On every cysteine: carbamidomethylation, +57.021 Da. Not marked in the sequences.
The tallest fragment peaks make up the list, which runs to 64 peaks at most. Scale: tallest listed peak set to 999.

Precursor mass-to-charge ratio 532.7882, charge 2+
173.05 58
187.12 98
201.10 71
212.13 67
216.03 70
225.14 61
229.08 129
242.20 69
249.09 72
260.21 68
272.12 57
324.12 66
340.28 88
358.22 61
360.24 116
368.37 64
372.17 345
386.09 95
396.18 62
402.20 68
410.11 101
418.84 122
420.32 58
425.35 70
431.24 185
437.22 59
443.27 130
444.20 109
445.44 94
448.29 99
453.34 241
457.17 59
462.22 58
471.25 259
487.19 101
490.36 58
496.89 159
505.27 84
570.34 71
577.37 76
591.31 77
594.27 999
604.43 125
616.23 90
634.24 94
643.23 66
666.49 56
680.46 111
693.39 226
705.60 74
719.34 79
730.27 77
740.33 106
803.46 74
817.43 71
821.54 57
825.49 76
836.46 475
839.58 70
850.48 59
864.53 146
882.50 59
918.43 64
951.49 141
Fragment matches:
ion	m/z
y_3 +NVK	360.24
y_4 +A	431.24
y_5 +Y	594.27
y_6 +V	693.39
y_7 +E[+14.0157]	836.46
y_7^2+	418.84
y_8 +D	951.49
b_2 +LD	229.08
b_3 +E[+14.0157]	372.17
b_4 +V	471.25
b_5 +Y	634.24
b_8 +ANV	918.43
y_5-17	577.37
b_5-18	616.23
a_2	201.10
a_4	443.27
Assignment: LDE[+14.0157]VYANVK
Probability correct: 0.90
Alternatives: nothing close
PTMs: methylation on E3
Molecular formula: C48H77N11O16
Calculated monoisotopic mass: 1063.5550 Da
Precursor mass error: +6.4 ppm
Intensity explained: 47%
Order not fixed by the main ion series: N7-V8

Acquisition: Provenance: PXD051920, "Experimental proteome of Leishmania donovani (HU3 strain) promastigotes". The sample was prepared from Leishmania donovani. The sample: strain: HU3; material: promastigote cells; time: mid-logarithmic growth phase; medium: RPMI with 10% fetal bovine serum and hemin. The proteins underwent trypsin digestion. Mass spectrometer: LTQ Orbitrap Velos. The fragment scans are low resolution (about ±0.5 m/z).